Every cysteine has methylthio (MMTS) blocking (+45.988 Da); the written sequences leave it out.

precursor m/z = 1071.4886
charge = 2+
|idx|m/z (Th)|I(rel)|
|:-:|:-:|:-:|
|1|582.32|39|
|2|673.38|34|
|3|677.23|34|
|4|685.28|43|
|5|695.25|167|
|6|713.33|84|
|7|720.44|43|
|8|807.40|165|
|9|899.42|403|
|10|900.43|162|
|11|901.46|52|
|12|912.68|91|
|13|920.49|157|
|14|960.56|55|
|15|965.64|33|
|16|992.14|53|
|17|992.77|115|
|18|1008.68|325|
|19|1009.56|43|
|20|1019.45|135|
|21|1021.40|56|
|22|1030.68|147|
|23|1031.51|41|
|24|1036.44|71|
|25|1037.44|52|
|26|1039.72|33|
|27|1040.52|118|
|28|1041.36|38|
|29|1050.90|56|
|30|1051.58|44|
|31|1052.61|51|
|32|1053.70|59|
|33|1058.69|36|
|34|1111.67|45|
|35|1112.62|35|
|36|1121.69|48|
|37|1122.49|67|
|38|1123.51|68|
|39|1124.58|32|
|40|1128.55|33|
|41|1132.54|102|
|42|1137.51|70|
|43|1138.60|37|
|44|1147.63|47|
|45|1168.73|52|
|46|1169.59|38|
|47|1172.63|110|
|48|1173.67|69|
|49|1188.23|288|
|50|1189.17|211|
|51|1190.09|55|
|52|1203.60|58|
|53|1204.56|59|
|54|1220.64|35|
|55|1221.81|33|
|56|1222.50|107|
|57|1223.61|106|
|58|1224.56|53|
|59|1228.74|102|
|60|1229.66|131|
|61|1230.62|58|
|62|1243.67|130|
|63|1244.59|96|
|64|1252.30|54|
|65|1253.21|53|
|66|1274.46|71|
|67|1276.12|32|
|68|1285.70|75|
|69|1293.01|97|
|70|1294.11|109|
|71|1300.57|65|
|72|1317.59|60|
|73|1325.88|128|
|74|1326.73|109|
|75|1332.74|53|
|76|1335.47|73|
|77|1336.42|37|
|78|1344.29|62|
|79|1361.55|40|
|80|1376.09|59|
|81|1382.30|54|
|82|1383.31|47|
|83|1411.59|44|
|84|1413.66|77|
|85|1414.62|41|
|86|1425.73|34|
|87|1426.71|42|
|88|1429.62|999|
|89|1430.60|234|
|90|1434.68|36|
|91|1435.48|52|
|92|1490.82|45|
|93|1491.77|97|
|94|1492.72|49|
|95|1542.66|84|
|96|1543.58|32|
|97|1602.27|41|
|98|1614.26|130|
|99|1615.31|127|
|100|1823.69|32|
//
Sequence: TCSCLLPEALVLSTATQDGK (prob. 90%)
Molecular formula: C88H152N22O31S4 | Calculated mass: 2140.9877 Da | Error: -11.7 ppm | Share of listed intensity explained: 32% | Backbone bonds with an ion: 10 of 19 | From protein: pyridoxal 5'-phosphate synthase (BEMITA_LOCUS12605, A0A9P0ALD2) | Protein positions: 142-161 | Protein's organism: Bemisia tabaci | Neutral mass: 2140.963 Da | Order taken from the database: T1-L5, T14-Q17, D18-K20
Fragment matches: 685.28: a6+; 695.25: b6-H2O+; 713.33: b6+; 720.44: y7+; 807.40: y8+; 920.49: y9+; 1019.45: y10+; 1123.51: b10+; 1124.58: b10+ isotope; 1132.54: y11+; 1203.60: y12+; 1204.56: b11-H2O+; 1222.50: b11+; 1317.59: b12-H2O+; 1332.74: y13+; 1335.47: b12+; 1336.42: b12+ isotope; 1411.59: y14-H2O+; 1429.62: y14+; 1430.60: y14+ isotope; 1542.66: y15+; 1543.58: y15+ isotope; 1823.69: b17+

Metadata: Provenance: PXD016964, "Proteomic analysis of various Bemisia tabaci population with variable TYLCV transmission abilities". Species: Bemisia tabaci. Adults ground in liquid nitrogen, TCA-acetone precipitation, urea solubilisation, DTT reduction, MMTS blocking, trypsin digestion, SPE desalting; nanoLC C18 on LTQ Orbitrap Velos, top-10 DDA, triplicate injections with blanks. Experimental condition: material: whole adult insects; medium: cotton seedlings. Protein digestion was performed with trypsin. The instrument was LTQ Orbitrap Velos. Fragments were measured at unit resolution, so match them within 0.5 m/z.